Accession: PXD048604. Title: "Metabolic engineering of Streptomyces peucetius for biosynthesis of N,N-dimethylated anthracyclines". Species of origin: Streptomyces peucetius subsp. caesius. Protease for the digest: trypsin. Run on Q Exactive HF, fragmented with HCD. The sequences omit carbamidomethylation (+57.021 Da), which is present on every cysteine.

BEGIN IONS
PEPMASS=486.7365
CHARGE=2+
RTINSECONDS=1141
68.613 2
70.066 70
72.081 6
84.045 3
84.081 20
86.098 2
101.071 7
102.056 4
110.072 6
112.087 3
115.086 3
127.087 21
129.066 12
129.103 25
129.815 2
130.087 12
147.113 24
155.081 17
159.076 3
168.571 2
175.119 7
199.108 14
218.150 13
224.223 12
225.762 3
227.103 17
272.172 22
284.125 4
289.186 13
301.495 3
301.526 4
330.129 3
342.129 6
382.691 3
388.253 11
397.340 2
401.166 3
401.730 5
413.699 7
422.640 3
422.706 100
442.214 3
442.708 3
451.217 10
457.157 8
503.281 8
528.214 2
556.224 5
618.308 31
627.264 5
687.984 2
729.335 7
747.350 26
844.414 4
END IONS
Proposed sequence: AGPEDDVAAK
Confidence: very strong, 99%
Molecular formula: C40H65N11O17 | Calculated monoisotopic mass: 971.4560 Da | Precursor mass error: +2.5 ppm | Explained intensity: 85% | Backbone bonds with an ion: 9 of 9 | Measured neutral mass: 971.458 Da | Order taken from the database: none
Labelled peaks: 70.066 -> immonium P, 72.081 -> immonium V, 84.045 -> immonium E-H2O, 84.081 -> immonium K-NH3, 101.071 -> a2, 102.056 -> immonium E, 127.087 -> internal-GP-CO, 129.066 -> b2, 129.103 -> y1-H2O, 130.087 -> y1-NH3, 147.113 -> y1, 155.081 -> internal-GP, 199.108 -> internal-PE-CO, 218.150 -> y2, 227.103 -> internal-PE, 284.125 -> internal-GPE, 289.186 -> y3, 330.129 -> internal-DDV, 342.129 -> internal-PED, 388.253 -> y4, 401.166 -> internal-DDVA, 413.699 -> y8-H2O++, 422.706 -> y8++, 442.214 -> y9-H2O++, 442.708 -> y9-NH3++, 451.217 -> y9++, 457.157 -> internal-PEDD, 503.281 -> y5, 556.224 -> internal-PEDDV, 618.308 -> y6, 627.264 -> internal-PEDDVA, 729.335 -> y7-H2O, 747.350 -> y7, 844.414 -> y8